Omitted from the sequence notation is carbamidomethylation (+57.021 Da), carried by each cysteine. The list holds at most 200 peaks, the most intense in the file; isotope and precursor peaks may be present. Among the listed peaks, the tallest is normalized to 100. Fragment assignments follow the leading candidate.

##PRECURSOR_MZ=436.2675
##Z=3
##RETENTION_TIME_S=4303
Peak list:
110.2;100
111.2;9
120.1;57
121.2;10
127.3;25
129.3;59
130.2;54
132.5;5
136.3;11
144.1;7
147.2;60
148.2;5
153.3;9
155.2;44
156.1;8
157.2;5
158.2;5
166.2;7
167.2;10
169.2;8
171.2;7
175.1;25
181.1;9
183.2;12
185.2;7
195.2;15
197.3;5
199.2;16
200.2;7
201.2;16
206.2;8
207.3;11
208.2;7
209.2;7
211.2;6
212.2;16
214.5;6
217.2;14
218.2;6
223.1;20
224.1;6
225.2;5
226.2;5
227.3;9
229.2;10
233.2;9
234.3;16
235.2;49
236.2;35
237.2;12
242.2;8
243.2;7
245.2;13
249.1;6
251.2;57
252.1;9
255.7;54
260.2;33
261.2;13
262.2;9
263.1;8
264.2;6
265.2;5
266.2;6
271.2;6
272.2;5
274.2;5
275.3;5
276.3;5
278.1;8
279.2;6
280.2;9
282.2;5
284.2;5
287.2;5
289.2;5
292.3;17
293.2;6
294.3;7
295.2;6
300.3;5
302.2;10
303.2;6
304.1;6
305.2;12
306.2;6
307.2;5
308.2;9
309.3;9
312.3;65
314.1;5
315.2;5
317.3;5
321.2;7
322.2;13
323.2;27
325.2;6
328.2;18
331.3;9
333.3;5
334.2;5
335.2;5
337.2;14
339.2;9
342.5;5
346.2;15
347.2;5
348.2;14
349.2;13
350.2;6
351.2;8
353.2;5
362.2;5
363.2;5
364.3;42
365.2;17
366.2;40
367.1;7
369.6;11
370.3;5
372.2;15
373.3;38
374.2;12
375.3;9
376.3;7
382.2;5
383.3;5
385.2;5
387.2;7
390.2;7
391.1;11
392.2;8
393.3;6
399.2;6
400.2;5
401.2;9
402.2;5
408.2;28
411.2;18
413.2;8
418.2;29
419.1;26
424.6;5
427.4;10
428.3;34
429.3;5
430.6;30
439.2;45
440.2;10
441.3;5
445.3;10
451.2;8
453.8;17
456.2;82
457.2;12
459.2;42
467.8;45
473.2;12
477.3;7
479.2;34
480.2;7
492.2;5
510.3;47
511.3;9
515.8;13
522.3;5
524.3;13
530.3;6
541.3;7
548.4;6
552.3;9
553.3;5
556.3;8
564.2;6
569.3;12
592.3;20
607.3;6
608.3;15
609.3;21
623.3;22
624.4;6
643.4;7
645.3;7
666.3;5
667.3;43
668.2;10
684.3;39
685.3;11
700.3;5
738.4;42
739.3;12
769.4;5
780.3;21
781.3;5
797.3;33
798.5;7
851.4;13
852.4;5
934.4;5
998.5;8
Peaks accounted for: 147.2 y1 +K | 260.2 y2 +L | 373.3 y3 +L | 510.3 y4 +H | 255.7 y4^2+ | 623.3 y5 +L | 312.3 y5^2+ | 738.4 y6 +D | 851.4 y7 +I | 366.2 y9^3+ +PF | 212.2 b2 +(+26)-KG | 456.2 b4 +PF | 569.3 b5 +I | 684.3 b6 +D | 797.3 b7 +L | 467.8 b8^2+ +H | 524.3 b9^2+ +L | 155.2 b1 or b3^2+ | 430.6 prec-H2O^3+ | 110.2 H immonium | 120.1 F immonium | 374.2 y3 13C | 457.2 b4 13C | 511.3 y4 13C | 624.4 y5 13C | 685.3 b6 13C | 739.3 y6 13C | 798.5 b7 13C | 852.4 y7 13C
Peptide candidates:
1. (+26)-KGPFIDLHLLK | more likely than not
Precursor neutral mass: 1305.781 Da

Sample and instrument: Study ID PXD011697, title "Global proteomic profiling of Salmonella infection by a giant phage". Species: Salmonella phage SPN3US. Sample conditions: material: cells; medium: M9CA medium with glucose. For digestion, trypsin was used. The experiment used Orbitrap Fusion Lumos as its mass spectrometer. Fragment masses are of low resolution, good to about 0.5 m/z.